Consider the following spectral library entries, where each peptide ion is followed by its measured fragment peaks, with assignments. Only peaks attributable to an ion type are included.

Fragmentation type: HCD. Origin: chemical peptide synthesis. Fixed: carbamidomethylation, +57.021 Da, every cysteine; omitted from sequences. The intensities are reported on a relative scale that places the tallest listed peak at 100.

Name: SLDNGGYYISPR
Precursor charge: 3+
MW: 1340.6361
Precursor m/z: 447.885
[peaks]
#1 peak(136.076, 100) "Imm-Y"
#2 peak(172.072, 13) "int NG"
#3 peak(173.128, 79) "a2"
#4 peak(175.119, 49) "y1"
#5 peak(183.114, 9) "b2-H2O"
#6 peak(201.123, 18) "b2"
#7 peak(230.077, 9) "int DN"
#8 peak(341.191, 22) "y3-H2O"
#9 peak(359.202, 17) "y3"
#10 peak(454.277, 19) "y4-H2O"
#11 peak(472.286, 42) "y4"
#12 peak(526.227, 8) "b6-H2O"
#13 peak(617.341, 12) "y5-H2O"
#14 peak(635.346, 39) "y5"
#15 peak(912.451, 14) "y8"
$$$$
Confidence: near certain, 99%